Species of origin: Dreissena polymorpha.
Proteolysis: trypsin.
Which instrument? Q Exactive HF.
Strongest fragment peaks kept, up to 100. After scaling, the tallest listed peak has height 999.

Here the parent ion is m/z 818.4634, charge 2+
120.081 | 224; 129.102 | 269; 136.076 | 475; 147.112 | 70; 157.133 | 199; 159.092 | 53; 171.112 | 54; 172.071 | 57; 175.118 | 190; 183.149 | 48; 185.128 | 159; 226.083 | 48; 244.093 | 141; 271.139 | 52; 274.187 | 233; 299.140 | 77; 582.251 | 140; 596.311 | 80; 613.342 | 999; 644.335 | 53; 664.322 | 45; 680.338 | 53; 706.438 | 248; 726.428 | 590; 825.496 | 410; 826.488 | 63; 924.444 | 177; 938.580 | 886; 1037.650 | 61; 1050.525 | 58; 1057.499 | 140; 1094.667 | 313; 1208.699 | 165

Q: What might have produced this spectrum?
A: AIDQNGVLVIPNVQR 99%

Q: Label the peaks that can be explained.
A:
y1	175.12
y5	613.34
y6	726.43
y7	825.50
y8	938.58
y9	1037.65
y10	1094.67
y11	1208.70
b2	185.13
y5-17	596.31
b6-17	582.25
b7-18	680.34
a2	157.13
int NG	172.07
int DQ	244.09
int NGV	271.14

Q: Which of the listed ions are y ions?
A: y1, y5, y6, y7, y8, y9, y10 and y11.

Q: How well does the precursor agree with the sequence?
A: Computed m/z 818.4625, giving +1.1 ppm error.

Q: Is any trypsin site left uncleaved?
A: Missed sites: 0.

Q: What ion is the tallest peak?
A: The peak at m/z 613.342 is the ion y5, which here means the last 5 residues (PNVQR), charge 1+.